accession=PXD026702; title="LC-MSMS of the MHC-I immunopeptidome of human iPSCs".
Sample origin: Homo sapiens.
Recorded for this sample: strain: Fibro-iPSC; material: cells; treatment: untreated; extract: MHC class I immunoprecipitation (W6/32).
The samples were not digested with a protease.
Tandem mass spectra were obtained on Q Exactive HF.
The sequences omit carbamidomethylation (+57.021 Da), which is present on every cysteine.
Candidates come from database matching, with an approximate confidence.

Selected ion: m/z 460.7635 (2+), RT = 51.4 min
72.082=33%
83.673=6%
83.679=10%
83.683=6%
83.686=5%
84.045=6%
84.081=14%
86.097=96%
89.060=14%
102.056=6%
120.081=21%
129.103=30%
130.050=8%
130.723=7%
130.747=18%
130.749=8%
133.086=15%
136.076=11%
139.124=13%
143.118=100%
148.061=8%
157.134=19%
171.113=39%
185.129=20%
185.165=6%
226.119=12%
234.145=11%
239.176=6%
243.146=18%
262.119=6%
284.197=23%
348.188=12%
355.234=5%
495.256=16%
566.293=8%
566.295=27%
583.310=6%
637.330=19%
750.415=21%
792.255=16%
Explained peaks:
234.145 y2
348.188 y3
495.256 y4
566.293 y5
637.330 y6
750.415 y7
171.113 b2
284.197 b3
355.234 b4
143.118 a2
157.134 int. LA-CO
185.129 int. LA
243.146 int. NK
262.119 int. FN
72.082 Imm-V
84.081 Imm-K-NH3
86.097 Imm-L/I
120.081 Imm-F
Call: AVLAAFNKS - very high
Chemical formula: C42H69N11O12
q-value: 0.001
Source protein: Golgi phosphoprotein 3-like (GOLPH3L, Q9H4A5)
Position in protein: 277-285
Taxon: Homo sapiens
Observed mass: 919.512 Da
Stretches of unproven order: A1-V2, K8-S9